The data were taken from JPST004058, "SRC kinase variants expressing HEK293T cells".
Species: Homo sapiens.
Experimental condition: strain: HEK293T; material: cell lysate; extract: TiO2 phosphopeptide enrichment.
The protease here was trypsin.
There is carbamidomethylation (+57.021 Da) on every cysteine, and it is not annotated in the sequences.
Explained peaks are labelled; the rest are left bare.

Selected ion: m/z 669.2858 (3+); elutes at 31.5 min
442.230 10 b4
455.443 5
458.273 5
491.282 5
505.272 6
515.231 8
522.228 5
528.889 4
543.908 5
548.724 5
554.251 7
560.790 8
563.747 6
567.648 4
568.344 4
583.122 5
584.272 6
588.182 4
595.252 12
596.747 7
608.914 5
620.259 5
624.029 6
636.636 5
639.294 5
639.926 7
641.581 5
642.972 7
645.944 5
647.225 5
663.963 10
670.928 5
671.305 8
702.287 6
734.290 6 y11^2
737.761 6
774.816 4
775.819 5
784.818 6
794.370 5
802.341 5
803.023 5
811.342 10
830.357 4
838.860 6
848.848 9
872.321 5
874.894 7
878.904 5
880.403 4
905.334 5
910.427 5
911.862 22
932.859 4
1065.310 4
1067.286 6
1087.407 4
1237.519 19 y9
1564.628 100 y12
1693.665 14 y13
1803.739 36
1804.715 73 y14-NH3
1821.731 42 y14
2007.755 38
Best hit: AIQEPDDARDY[Phospho]FQMAR (confidence 90%)
Modified residues: phosphorylation on Y11 | Calculated monoisotopic mass: 2004.8401 Da | Precursor mass error: -2.3 ppm | Explained intensity: 39% | Bonds covered: 5 of 15 | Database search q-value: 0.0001 | Protein: Dual specificity protein kinase TTK (TTK, P33981) | Neutral mass: 2004.836 Da | Order taken from the database: A1-I2, A8-R16